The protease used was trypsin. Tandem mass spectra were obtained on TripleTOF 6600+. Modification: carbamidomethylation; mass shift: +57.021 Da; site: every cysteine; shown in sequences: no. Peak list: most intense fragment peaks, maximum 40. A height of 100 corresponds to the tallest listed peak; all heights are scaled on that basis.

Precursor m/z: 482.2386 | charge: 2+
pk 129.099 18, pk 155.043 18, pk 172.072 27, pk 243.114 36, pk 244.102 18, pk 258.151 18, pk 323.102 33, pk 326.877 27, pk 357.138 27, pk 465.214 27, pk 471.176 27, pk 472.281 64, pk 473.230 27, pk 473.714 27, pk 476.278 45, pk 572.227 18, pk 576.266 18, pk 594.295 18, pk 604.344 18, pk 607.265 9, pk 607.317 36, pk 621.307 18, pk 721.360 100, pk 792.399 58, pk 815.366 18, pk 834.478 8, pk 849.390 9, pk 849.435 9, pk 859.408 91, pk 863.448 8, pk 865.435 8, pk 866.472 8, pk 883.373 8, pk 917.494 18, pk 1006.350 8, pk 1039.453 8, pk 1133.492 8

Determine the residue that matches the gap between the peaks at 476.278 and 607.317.
With a residue mass of 131.040, methionine (M) matches the gap of 131.039.

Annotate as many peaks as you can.
476.278 -> y4; 607.317 -> y5 +M; 721.360 -> y6 +N; 792.399 -> y7 +A; 849.435 -> y8 +G; 172.072 -> b2 +NG; 155.043 -> b2-NH3; 473.230 -> prec-H2O++; 473.714 -> prec-NH3++

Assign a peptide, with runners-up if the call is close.
* NGANMTSLR, 0.99

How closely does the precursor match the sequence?
Referenced to the computed m/z of 482.2375, the error is +2.4 ppm.

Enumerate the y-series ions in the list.
y4, y5, y6, y7 and y8.